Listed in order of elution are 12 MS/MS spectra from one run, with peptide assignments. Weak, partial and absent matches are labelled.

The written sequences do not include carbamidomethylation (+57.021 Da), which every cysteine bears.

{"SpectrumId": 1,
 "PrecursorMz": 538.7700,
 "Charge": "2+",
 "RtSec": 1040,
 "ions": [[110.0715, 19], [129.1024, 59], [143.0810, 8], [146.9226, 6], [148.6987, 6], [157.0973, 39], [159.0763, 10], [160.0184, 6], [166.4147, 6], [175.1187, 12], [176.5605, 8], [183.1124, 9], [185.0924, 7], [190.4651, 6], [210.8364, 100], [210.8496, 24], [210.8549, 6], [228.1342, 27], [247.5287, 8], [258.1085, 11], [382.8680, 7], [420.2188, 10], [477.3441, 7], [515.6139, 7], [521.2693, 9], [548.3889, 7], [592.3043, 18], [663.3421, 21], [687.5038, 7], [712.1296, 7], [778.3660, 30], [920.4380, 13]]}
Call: GVAADAATSSAR
Confidence: 0.99
Other contenders: none found
Assignments:
  129.10 a(2)
  143.08 AA internal
  157.10 b(2)
  159.08 SA internal
  175.12 y(1)
  228.13 b(3)
  258.11 AAD internal
  420.22 y(4)
  521.27 y(5)
  592.30 y(6)
  663.34 y(7)
  778.37 y(8)
  920.44 y(10)

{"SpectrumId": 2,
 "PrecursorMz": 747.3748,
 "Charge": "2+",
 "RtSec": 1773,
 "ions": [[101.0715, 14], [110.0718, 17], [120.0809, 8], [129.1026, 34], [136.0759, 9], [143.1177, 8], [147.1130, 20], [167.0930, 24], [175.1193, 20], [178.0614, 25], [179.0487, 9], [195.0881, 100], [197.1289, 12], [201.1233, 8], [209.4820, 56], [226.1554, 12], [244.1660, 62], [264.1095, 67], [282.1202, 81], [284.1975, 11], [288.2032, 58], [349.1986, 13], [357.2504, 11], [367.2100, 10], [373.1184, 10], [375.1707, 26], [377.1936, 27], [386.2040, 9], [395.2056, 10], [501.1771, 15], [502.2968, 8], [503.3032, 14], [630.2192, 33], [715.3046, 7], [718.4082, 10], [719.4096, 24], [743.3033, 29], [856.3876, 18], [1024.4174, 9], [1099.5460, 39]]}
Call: GHSIPDCQEILPK
Confidence: 0.99
Other contenders: none found
Assignments:
  101.07 imm(Q)
  110.07 imm(H)
  129.10 y(1)-18
  147.11 y(1)
  167.09 a(2)
  195.09 b(2)
  201.12 SI internal
  226.16 y(2)-18
  244.17 y(2)
  264.11 b(3)-18
  282.12 b(3)
  357.25 y(3)
  367.21 a(4)
  373.12 PDC internal
  377.19 b(4)-18
  395.21 b(4)
  501.18 PDCQ internal
  630.22 PDCQE internal
  743.30 PDCQEI internal
  1024.42 b(9)
  1099.55 y(9)

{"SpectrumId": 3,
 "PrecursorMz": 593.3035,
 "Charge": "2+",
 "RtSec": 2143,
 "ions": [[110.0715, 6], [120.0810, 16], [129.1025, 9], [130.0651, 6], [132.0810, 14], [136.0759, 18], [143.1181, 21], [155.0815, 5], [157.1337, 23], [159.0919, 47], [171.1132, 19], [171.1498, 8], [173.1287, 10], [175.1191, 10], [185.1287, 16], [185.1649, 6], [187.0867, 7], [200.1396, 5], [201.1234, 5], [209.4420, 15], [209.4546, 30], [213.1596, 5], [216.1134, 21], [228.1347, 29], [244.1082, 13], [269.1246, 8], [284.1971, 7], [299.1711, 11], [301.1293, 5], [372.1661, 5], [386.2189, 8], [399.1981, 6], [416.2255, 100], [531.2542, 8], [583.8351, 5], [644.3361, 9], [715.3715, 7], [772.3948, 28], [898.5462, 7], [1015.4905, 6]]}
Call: VAGWGAIDPSGR
Confidence: 0.99
Other contenders: none found
Assignments:
  143.12 a(2)
  157.13 AI-28 internal
  159.09 imm(W)
  171.11 b(2)
  175.12 y(1)
  185.13 AI internal
  200.14 a(3)
  216.11 GW-28 internal
  228.13 b(3)
  244.11 GW internal
  301.13 GWG internal
  372.17 AGWG internal
  399.20 y(4)-17
  416.23 y(4)
  531.25 y(5)
  644.34 y(6)
  715.37 y(7)
  772.39 y(8)
  1015.49 y(10)

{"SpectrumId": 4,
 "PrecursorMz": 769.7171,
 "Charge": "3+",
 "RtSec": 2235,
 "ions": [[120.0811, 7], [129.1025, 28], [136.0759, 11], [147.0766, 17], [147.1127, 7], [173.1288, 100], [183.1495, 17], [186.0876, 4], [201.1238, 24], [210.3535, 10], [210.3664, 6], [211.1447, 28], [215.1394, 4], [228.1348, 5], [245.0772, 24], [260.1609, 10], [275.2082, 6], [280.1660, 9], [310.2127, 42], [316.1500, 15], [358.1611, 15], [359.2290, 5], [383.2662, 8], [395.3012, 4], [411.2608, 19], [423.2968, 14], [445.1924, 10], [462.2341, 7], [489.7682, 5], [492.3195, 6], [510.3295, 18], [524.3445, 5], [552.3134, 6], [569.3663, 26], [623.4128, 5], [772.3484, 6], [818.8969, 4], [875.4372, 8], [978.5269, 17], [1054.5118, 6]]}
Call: SLDEILNADKDDPSLENYKK
Confidence: 0.90
Other contenders: none found
Assignments:
  129.10 y(1)-18
  136.08 imm(Y)
  147.11 y(1)
  173.13 a(2)
  201.12 b(2)
  275.21 y(2)
  316.15 b(3)
  358.16 LDE internal
  445.19 b(4)
  489.77 y(8)^2+
  552.31 y(4)
  818.90 y(14)^2+
  875.44 y(15)^2+
  978.53 y(8)

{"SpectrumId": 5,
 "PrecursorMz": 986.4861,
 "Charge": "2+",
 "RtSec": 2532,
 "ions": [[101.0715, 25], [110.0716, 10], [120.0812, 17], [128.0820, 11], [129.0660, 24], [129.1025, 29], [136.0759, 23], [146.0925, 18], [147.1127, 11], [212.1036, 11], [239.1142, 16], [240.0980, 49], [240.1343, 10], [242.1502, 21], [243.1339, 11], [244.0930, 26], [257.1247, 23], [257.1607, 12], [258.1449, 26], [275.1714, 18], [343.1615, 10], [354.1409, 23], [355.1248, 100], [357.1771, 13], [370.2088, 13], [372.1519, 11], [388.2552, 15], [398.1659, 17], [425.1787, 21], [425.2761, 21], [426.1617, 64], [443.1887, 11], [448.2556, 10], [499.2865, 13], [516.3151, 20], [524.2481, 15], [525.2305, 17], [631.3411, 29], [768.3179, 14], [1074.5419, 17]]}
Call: QQDAVNELSEQVDQLQK
Confidence: 0.99
Other contenders: none found
Assignments:
  101.07 a(1)
  129.10 y(1)-18
  147.11 y(1)
  239.11 b(2)-18
  240.10 b(2)-17
  242.15 QL internal
  243.13 EL internal
  244.09 QD internal
  257.12 b(2)
  257.16 y(2)-18
  258.14 y(2)-17
  275.17 y(2)
  343.16 VNE internal
  354.14 b(3)-18
  355.12 b(3)-17
  357.18 NEL internal
  370.21 QLQ internal
  372.15 b(3)
  388.26 y(3)
  425.18 b(4)-18
  426.16 b(4)-17
  443.19 b(4)
  499.29 y(4)-17
  516.32 y(4)
  524.25 b(5)-18
  525.23 b(5)-17
  631.34 y(5)
  768.32 b(7)-17
  1074.54 y(9)

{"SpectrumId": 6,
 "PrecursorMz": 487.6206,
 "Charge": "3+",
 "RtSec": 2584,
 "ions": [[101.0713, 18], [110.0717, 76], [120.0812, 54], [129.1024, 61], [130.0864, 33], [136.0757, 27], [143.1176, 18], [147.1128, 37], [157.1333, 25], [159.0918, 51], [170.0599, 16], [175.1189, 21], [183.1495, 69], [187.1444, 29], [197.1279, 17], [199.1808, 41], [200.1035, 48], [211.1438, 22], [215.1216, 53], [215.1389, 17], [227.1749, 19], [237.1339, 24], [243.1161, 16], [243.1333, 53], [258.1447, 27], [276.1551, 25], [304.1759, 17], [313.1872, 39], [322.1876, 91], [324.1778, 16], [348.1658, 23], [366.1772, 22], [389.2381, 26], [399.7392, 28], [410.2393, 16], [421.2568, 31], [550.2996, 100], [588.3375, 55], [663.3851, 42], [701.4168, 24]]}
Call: AIHVEIPLAQLEK
Confidence: 0.99
Other contenders: none found
Assignments:
  101.07 imm(Q)
  110.07 imm(H)
  129.10 y(1)-18
  130.09 y(1)-17
  147.11 y(1)
  157.13 a(2)
  183.15 IP-28 internal
  200.10 AQ internal
  211.14 IP internal
  215.14 EI-28 internal
  237.13 HV internal
  243.13 EI internal
  258.14 y(2)-18
  276.16 y(2)
  304.18 b(3)-18
  313.19 LAQ internal
  322.19 b(3)
  348.17 HVE-18 internal
  366.18 HVE internal
  389.24 y(3)
  399.74 y(7)^2+
  410.24 PLAQ internal
  421.26 b(4)
  550.30 b(5)
  588.34 y(5)
  663.39 b(6)
  701.42 y(6)

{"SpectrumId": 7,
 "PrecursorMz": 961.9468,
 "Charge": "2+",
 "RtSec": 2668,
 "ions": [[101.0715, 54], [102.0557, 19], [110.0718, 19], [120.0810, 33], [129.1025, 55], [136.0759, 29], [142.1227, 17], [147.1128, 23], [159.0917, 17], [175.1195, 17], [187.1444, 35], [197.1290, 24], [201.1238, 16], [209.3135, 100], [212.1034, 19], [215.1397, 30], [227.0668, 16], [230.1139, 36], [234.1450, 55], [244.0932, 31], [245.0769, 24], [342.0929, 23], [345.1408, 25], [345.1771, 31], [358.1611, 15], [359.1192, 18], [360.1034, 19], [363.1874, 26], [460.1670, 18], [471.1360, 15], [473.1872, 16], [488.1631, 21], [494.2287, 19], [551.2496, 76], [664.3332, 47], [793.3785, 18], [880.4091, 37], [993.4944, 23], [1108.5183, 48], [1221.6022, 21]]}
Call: ITQDDEIDLSELGMESK
Confidence: 0.99
Other contenders: none found
Assignments:
  101.07 imm(Q)
  102.06 imm(E)
  129.10 y(1)-18
  147.11 y(1)
  187.14 a(2)
  197.13 b(2)-18
  201.12 LS internal
  212.10 TQ-18 internal
  215.14 b(2)
  227.07 DE-18 internal
  230.11 TQ internal
  234.15 y(2)
  244.09 QD internal
  245.08 DE internal
  342.09 DDE-18 internal
  345.14 TQD internal
  345.18 y(3)-18
  358.16 DEI internal
  359.12 QDD internal
  360.10 DDE internal
  363.19 y(3)
  460.17 TQDD internal
  473.19 DDEI internal
  488.16 QDDE internal
  494.23 y(4)
  551.25 y(5)
  664.33 y(6)
  793.38 y(7)
  880.41 y(8)
  993.49 y(9)
  1108.52 y(10)
  1221.60 y(11)

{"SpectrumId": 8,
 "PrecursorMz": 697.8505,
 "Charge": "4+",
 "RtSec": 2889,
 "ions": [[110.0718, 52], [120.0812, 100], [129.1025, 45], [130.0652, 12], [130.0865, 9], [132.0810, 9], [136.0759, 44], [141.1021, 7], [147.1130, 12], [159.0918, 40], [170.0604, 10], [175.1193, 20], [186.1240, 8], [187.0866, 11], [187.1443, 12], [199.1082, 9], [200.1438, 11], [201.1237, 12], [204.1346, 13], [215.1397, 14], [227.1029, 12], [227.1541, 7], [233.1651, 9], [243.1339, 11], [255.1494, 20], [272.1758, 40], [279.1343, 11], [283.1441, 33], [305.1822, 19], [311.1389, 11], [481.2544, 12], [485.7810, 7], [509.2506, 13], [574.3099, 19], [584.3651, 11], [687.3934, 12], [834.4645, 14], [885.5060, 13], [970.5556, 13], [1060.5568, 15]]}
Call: WIAEHDANKDGKISYPEFLNWVR
Confidence: 0.60
Other contenders: anything else (0.40)
Assignments:
  110.07 imm(H)
  120.08 imm(F)
  136.08 imm(Y)
  159.09 imm(W)
  175.12 y(1)
  186.12 GK internal
  199.11 PE-28 internal
  201.12 IS internal
  227.10 PE internal
  272.18 a(2)
  574.31 y(4)
  687.39 y(5)
  834.46 y(6)
  1060.56 y(8)

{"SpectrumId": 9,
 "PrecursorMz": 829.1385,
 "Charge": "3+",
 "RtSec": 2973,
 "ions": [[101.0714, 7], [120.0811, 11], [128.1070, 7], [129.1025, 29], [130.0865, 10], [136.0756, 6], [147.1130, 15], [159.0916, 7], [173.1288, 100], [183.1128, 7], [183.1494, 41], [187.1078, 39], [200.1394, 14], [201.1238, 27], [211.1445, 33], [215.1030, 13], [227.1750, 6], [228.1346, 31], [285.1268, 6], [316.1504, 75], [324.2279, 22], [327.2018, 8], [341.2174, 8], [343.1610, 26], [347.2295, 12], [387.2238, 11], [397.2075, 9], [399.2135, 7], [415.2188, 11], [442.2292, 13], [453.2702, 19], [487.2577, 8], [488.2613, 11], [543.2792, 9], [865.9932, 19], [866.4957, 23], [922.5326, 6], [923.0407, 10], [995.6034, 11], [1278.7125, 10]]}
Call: SIDVQVLPLLEPADHREIITVK
Confidence: 0.90
Other contenders: none found
Assignments:
  101.07 imm(Q)
  129.10 y(1)-18
  130.09 y(1)-17
  147.11 y(1)
  173.13 a(2)
  183.11 b(2)-18
  183.15 LP-28 internal
  187.11 DV-28 internal
  200.14 VQ-28 internal
  201.12 b(2)
  211.14 LP internal
  215.10 DV internal
  227.18 LL internal
  228.13 VQ internal
  316.15 b(3)
  324.23 LPL internal
  327.20 VQV internal
  341.22 QVL internal
  343.16 DVQ internal
  347.23 y(3)
  387.22 a(4)
  397.21 b(4)-18
  415.22 b(4)
  442.23 DVQV internal
  453.27 PLLE internal
  543.28 b(5)
  865.99 y(15)^2+
  866.50 y(15)^2+ isotope
  922.53 y(16)^2+
  923.04 y(16)^2+ isotope
  995.60 y(8)
  1278.71 y(11)

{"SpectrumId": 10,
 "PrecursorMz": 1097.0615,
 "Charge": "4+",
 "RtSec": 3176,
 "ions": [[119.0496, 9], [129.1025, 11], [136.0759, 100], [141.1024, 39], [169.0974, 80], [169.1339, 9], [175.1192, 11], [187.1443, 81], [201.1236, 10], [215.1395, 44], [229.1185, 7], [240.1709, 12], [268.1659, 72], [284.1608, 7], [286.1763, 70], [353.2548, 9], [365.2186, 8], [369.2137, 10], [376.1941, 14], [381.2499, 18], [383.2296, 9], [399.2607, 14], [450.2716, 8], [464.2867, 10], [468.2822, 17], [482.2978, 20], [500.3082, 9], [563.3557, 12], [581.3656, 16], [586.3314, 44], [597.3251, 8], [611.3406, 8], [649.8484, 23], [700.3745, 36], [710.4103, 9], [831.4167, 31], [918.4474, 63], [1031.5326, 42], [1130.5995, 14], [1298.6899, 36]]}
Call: TIALTVEPCIKEQGCDLEAKPVSVVEGYPAVLSMNPLSNR
Confidence: 0.90
Other contenders: none found
Assignments:
  136.08 imm(Y)
  141.10 PA-28 internal
  169.10 PA internal
  175.12 y(1)
  187.14 a(2)
  201.12 TV internal
  215.14 b(2)
  229.12 VE internal
  268.17 b(3)-18
  284.16 PVS internal
  286.18 b(3)
  376.19 y(3)
  381.25 b(4)-18
  383.23 PVSV internal
  399.26 b(4)
  468.28 PAVLS internal
  482.30 b(5)-18
  500.31 b(5)
  581.37 b(6)-18
  586.33 y(5)
  611.34 PVSVVE internal
  649.85 y(12)^2+
  700.37 y(6)
  710.41 b(7)-18
  831.42 y(7)
  918.45 y(8)
  1031.53 y(9)
  1130.60 y(10)
  1298.69 y(12)

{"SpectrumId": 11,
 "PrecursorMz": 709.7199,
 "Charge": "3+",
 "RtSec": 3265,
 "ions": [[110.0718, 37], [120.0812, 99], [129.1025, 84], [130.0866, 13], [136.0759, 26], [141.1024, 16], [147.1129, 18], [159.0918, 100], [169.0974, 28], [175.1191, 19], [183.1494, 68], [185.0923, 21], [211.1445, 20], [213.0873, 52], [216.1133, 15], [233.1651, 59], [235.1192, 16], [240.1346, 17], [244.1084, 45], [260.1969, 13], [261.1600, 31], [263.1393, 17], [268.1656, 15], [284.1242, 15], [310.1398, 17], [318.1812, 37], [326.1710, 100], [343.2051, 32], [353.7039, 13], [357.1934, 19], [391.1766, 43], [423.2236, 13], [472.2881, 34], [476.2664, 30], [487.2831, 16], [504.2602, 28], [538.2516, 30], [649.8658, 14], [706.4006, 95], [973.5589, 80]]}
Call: IFGWLPDPIDPAVPHPTVR
Confidence: 0.90
Other contenders: none found
Assignments:
  110.07 imm(H)
  120.08 imm(F)
  141.10 PA-28 internal
  159.09 imm(W)
  169.10 PA internal
  175.12 y(1)
  183.15 LP-28 internal
  185.09 PD-28 internal
  211.14 LP internal
  213.09 PD internal
  216.11 GW-28 internal
  233.17 a(2)
  235.12 PH internal
  244.11 GW internal
  261.16 b(2)
  268.17 PAV internal
  284.12 DPA internal
  310.14 PDP internal
  318.18 b(3)
  326.17 LPD internal
  353.70 y(6)^2+
  357.19 GWL internal
  391.18 FGW internal
  423.22 LPDP internal
  472.29 y(4)
  476.27 a(4)
  487.28 y(9)^2+
  504.26 b(4)
  538.25 PDPID internal
  649.87 y(12)^2+
  706.40 y(6)
  973.56 y(9)

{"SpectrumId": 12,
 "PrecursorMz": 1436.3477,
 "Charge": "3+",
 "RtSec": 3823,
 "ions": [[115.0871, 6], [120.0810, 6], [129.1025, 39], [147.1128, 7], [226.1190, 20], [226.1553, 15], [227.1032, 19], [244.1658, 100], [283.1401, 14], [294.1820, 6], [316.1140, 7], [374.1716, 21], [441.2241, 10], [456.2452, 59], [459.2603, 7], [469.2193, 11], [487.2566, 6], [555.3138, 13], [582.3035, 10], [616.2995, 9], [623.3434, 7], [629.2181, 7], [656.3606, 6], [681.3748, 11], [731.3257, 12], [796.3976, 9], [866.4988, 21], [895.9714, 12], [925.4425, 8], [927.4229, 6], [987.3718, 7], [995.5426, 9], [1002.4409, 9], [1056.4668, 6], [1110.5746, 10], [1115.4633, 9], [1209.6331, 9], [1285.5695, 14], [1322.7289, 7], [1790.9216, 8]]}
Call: AVKPDDWDETQPEFIEDAEAVMPQGWLVDEPLTVPDPK
Confidence: 0.90
Other contenders: none found
Assignments:
  120.08 imm(F)
  129.10 y(1)-18
  147.11 y(1)
  226.12 QP internal
  226.16 y(2)-18
  227.10 PE internal
  244.17 y(2)
  283.14 PQG internal
  316.11 EDA internal
  374.17 PEF internal
  456.25 y(4)
  469.22 PQGW internal
  487.26 PEFI internal
  555.31 y(5)
  582.30 PQGWL internal
  616.30 PEFIE internal
  623.34 PLTVPD internal
  629.22 PDDWD internal
  656.36 y(6)
  681.37 PQGWLV internal
  731.33 PEFIED internal
  866.50 y(8)
  895.97 y(16)^2+
  927.42 b(8)
  995.54 y(9)
  1056.47 b(9)
  1110.57 y(10)
  1209.63 y(11)
  1285.57 b(11)
  1322.73 y(12)
  1790.92 y(16)

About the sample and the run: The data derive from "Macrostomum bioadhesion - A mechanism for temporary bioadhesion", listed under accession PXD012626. The sample is from Macrostomum lignano. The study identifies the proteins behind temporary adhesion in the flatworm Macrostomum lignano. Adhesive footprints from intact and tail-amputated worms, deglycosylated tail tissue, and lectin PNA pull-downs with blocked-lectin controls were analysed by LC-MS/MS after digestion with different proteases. Sample details: strain: DV1. For digestion, trypsin was used. These are HCD spectra acquired on Q Exactive.